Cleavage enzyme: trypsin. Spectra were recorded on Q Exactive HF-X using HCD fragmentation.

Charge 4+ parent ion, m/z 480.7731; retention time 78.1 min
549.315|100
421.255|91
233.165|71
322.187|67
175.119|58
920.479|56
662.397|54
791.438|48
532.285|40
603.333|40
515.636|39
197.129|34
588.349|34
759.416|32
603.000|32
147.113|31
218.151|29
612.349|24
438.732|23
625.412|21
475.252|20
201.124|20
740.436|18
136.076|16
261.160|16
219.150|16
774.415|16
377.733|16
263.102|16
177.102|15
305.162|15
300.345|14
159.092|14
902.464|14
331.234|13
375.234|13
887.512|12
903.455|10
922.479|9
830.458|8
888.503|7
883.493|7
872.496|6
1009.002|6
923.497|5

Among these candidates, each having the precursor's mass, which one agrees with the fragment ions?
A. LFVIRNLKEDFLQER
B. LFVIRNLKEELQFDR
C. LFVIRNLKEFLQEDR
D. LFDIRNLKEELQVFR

Candidate D.

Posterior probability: 99%
Explained peaks: 175.119 y1 | 322.187 y2 | 421.255 y3 | 549.315 y4 | 662.397 y5 | 791.438 y6 | 920.479 y7 | 515.636 y12(3+) | 830.458 y13(2+) | 603.000 y14(3+) | 261.160 b2 | 759.416 b6 | 872.496 b7 | 305.162 y2-NH3 | 532.285 y4-NH3 | 774.415 y6-NH3 | 902.464 y7-H2O | 903.455 y7-NH3 | 233.165 a2 | 263.102 internal-FD | 603.333 y14(3+)+i